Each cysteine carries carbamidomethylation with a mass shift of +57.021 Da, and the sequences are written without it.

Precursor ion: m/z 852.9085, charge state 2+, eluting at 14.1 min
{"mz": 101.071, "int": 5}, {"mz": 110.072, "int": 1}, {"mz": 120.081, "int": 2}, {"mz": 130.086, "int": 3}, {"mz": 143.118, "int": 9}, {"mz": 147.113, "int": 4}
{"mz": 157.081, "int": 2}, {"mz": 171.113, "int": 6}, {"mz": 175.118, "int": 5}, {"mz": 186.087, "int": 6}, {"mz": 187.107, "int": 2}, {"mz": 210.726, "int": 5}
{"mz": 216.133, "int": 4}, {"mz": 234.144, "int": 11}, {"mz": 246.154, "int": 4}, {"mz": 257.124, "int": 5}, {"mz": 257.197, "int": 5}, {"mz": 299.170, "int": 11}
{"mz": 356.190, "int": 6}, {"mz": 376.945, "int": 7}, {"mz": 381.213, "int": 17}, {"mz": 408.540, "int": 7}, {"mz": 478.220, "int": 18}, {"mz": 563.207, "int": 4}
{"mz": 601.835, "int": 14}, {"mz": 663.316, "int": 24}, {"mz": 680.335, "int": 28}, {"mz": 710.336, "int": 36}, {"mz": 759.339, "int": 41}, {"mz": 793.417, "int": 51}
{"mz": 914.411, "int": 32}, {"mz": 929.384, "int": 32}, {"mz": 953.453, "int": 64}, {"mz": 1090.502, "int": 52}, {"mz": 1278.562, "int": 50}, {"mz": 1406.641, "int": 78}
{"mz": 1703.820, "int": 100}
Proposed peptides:
1. GIQGATSHCLGQNFSK (0.99)
PTMs: only the fixed ones; Precursor error: -1.5 ppm; Matched intensity: 57%; Bond coverage: 10 of 15; Protein's organism: Chlamydomonas reinhardtii; Observed mass: 1703.802 Da
Identified fragments: 101.071 is imm. Q, 110.072 is imm. H, 120.081 is imm. F, 130.086 is y(1)-NH3, 143.118 is a(2), 147.113 is y(1), 171.113 is b(2), 186.087 is int(QG), 216.133 is y(2)-H2O, 234.144 is y(2), 257.124 is int(QGA), 299.170 is b(3), 356.190 is b(4), 381.213 is y(3), 663.316 is y(6)-NH3, 680.335 is y(6), 759.339 is y(14)-NH3^2, 793.417 is y(7), 953.453 is y(8), 1090.502 is y(9), 1406.641 is y(13)

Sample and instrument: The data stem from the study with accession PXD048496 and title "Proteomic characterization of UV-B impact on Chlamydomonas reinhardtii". Species: Chlamydomonas reinhardtii. Sample details: material: cells, membrane-enriched pellet; treatment: UV-B; time: 16 h; medium: High Salt Medium. The protease used was trypsin. Acquisition was done on Q Exactive HF.